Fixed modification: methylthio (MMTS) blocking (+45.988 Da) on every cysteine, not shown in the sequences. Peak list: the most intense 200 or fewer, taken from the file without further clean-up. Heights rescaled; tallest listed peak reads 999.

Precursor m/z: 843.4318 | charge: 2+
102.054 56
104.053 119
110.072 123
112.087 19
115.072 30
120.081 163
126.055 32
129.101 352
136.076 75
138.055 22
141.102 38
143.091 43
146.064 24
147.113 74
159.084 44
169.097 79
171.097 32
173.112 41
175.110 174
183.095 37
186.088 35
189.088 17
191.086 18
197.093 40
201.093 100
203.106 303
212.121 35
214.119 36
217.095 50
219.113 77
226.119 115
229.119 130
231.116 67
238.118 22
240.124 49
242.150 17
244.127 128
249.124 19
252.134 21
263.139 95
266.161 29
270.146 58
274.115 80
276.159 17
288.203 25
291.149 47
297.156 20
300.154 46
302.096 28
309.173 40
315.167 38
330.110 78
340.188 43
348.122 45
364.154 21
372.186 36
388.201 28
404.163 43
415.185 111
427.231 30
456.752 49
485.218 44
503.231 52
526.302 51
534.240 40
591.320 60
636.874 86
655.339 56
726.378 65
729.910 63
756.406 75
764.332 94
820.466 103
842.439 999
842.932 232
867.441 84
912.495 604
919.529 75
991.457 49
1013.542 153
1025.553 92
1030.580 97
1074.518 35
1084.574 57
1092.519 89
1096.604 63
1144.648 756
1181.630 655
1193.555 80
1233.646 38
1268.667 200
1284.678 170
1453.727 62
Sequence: MAAQTSASVLAEELHK
Estimated confidence: 0.90
Modifications: none; Calculated mass: 1684.8454 Da; Error: +2.1 ppm; Backbone bonds with an ion: 8 of 15; Taxon: Gallus gallus; Residues the ladder does not order: M1-Q4, S8-L10, E13-H15
Ion assignments:
| m/z | ion |
|---|---|
| 129.101 | y1-H2O |
| 1284.678 | y12 |
| 110.072 | immonium H |
| 104.053 | immonium M |
| 1025.553 | y9 |
| 147.113 | y1 |
| 726.378 | y6 |
| 1096.604 | y10 |
| 102.054 | immonium E |
| 655.339 | y5 |
| 503.231 | b5 |
| 526.302 | y4 |
| 485.218 | b5-H2O |
| 266.161 | y2-H2O |

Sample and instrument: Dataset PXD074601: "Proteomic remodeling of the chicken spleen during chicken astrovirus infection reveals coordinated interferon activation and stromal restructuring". This sample is of Gallus gallus origin. The sample: strain: specific-pathogen-free White Leghorn; material: spleen; time: 4 days post-infection. Digestion was done with trypsin. Data acquired on Q Exactive.